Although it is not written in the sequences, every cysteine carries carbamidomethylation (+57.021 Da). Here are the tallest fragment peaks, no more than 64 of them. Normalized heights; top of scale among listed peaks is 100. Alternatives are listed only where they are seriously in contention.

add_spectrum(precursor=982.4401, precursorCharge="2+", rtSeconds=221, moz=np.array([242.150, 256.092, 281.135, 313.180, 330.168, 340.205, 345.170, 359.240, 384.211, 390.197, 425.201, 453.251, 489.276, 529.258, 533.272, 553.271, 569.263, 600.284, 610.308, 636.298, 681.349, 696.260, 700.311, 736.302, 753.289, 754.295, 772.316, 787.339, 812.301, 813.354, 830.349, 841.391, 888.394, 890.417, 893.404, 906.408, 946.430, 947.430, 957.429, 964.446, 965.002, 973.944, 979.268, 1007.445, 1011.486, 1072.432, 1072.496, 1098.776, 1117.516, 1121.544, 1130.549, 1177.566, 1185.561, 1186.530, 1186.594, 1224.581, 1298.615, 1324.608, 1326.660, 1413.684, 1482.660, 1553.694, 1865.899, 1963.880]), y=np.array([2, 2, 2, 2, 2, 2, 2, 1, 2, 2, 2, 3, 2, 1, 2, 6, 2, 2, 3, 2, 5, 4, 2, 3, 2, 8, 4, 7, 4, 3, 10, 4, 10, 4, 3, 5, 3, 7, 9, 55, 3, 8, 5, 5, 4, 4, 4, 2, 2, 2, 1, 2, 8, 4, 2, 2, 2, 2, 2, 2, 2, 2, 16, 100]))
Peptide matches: {"LAGAAS[+79.9663]DLLDGLSM[+15.9949]YGGEK": "99%"}
Molecular formula: C80H131N20O33PS; Theoretical neutral mass: 1962.8646 Da; Mass error: +0.5 ppm; Observed mass: 1962.866 Da; Order taken from the database: L1-G3, A4-S6, L9-D10, G11-L12, G16-K19
Fragment annotation:
| m/z | ion |
|---|---|
| 390.197 | y4 |
| 553.271 | y5 |
| 700.311 | y6 |
| 787.339 | y7 |
| 957.429 | y9 |
| 1185.561 | y11 |
| 1298.615 | y12 |
| 1413.684 | y13 |
| 242.150 | b3 |
| 1007.445 | b10 |
| 1177.566 | b12 |
| 1482.660 | y14-H3PO4 |
| 1553.694 | y15-H3PO4 |
| 841.391 | y17-H3PO4²⁺ |
| 453.251 | b6-H3PO4 |
| 681.349 | b8-H3PO4 |
| 973.944 | prec-NH3²⁺ |
| 1963.880 | prec |

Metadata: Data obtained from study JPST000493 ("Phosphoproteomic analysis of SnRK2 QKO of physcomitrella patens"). The study looks for phosphoproteins that act downstream of SnRK2 protein kinases in abscisic acid (ABA) signalling in the moss Physcomitrella patens. Phosphoproteomes of a SnRK2 quadruple knockout mutant were measured by label-free LC-MS/MS, presumably alongside wild type. Conditions of this sample: organism: Physcomitrella patens. The digesting enzyme was trypsin. Spectrometer: TripleTOF 5600.